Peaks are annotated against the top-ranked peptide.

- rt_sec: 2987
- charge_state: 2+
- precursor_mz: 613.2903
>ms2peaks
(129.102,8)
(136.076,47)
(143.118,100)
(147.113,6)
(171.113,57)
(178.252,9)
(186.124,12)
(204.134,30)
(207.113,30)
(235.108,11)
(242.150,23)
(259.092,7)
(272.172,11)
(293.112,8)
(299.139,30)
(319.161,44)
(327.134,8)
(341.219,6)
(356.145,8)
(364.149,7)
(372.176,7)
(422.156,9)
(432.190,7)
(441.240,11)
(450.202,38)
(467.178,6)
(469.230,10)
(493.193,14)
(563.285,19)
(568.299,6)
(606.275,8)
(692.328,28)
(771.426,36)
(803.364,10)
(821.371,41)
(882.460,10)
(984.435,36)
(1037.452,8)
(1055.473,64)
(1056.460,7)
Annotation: 147.113 y1+ +K; 204.134 y2+ +G; 319.161 y3+ +N[+0.9840]; 450.202 y4+ +M; 563.285 y5+ +I; 692.328 y6+ +E; 821.371 y7+ +E; 984.435 y8+ +Y; 1055.473 y9+ +A; 171.113 b2+ +AV; 242.150 b3+ +A; 129.102 y1-H2O+; 186.124 y2-H2O+; 432.190 y4-H2O+; 803.364 y7-H2O+; 1037.452 y9-H2O+; 143.118 a2+; 207.113 int. AY-CO; 235.108 int. AY; 259.092 int. EE; 293.112 int. YE; 364.149 int. AYE; 372.176 int. EEI; 422.156 int. YEE; 493.193 int. AYEE; 136.076 imm. Y
Top candidate: AVAYEEIMN[+0.9840]GK
P(correct): 0.99
PTMs: deamidation on N9
Monoisotopic mass: 1224.5696 Da
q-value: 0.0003
Residues the ladder does not order: A1-V2

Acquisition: The sample is from Moorella thermoacetica ATCC 39073. Sample conditions: strain: ATCC 39073. Peptides were generated by digestion with trypsin. Spectra from Orbitrap Fusion Lumos, fragmentation method HCD.